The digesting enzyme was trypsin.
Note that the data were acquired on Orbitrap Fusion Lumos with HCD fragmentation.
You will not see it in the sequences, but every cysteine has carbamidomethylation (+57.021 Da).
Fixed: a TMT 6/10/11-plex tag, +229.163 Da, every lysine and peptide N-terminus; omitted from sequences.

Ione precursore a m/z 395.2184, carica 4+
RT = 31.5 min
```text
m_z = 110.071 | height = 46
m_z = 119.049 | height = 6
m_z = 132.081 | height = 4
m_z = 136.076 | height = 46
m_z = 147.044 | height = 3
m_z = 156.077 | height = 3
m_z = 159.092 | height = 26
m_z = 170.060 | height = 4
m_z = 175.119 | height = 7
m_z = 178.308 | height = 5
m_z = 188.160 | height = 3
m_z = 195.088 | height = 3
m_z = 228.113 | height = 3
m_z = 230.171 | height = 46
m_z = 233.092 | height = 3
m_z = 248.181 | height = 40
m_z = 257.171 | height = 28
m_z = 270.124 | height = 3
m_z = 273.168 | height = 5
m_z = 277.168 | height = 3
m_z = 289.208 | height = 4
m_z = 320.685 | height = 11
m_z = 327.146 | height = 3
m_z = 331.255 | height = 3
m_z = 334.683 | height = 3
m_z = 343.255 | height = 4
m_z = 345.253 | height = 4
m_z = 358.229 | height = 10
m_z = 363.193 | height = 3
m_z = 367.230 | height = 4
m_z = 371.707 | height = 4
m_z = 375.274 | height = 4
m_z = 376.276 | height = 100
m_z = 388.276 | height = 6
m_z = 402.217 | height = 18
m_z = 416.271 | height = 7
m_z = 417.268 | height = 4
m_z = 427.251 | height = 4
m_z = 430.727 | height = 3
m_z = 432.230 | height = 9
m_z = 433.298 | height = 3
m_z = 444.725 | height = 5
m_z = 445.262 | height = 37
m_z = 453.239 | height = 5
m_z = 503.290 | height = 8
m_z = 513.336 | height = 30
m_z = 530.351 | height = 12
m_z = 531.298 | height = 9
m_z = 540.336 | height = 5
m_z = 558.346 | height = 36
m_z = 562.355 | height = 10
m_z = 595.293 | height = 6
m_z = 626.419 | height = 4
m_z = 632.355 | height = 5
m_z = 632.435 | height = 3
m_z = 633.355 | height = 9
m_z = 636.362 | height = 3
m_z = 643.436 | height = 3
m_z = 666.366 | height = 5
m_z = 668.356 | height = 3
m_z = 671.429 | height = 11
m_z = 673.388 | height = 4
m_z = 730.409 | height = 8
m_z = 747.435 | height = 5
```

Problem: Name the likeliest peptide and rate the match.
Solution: YDSVHGQWK (confidence 0.99)

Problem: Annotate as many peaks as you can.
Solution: 376.276 is y1 +K, 562.355 is y2 +W, 747.435 is y4 +GQ, 595.293 is b3 +YDS, 444.725 is b6(2+) +VHG, 273.168 is y2-NH3(2+), 673.388 is y3-NH3, 730.409 is y4-NH3, 110.071 is Imm-H, 136.076 is Imm-Y, 159.092 is Imm-W, 230.171 is intact tag

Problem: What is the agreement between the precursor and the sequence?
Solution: The mass error is +2.6 ppm, as the calculated m/z is 395.2174.